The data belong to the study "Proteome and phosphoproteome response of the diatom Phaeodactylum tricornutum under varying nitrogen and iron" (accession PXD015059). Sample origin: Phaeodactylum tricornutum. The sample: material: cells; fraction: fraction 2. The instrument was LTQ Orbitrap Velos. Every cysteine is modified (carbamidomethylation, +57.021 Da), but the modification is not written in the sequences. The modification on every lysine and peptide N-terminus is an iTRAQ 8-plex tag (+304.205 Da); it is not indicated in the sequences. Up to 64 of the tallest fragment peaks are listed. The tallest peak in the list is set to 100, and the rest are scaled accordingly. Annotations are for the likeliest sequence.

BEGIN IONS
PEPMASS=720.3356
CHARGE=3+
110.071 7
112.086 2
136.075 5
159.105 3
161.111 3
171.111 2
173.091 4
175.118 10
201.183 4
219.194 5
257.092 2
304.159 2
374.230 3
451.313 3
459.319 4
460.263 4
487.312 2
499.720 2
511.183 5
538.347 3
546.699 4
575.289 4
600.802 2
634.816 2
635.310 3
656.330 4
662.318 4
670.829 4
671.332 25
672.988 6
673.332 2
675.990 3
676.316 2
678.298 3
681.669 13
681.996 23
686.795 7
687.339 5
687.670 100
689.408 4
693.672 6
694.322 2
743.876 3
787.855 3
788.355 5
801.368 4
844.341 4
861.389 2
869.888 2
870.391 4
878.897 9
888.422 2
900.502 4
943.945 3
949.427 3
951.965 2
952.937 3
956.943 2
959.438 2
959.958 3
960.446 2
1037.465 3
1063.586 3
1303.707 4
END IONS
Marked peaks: [(110.07, "imm. H"), (112.09, "imm. R-NH3"), (136.08, "imm. Y"), (175.12, "y1"), (304.16, "y2"), (460.26, "y3"), (487.31, "b2-H3PO4"), (499.72, "y8 2+"), (575.29, "y4"), (600.80, "b8-H3PO4 2+"), (678.30, "b9 2+"), (686.80, "y11 2+"), (687.67, "p-H3PO4 3+"), (689.41, "b4-H3PO4"), (743.88, "b11-H3PO4 2+"), (787.86, "y13 2+"), (788.36, "y13 2+ 13C"), (801.37, "b12-H3PO4 2+"), (844.34, "y7-NH3"), (861.39, "y7"), (900.50, "b6-H3PO4"), (943.95, "b14-H3PO4 2+"), (1063.59, "b7-H3PO4")]
Interpretation: S[Phospho]ITTPNYHGNDDRER
Conf.: medium, 75%
Runners-up: SITT[Phospho]PNYHGNDDRER (very low, 10%)
The doubt is over which residue is modified.
Observed mass: 2157.985 Da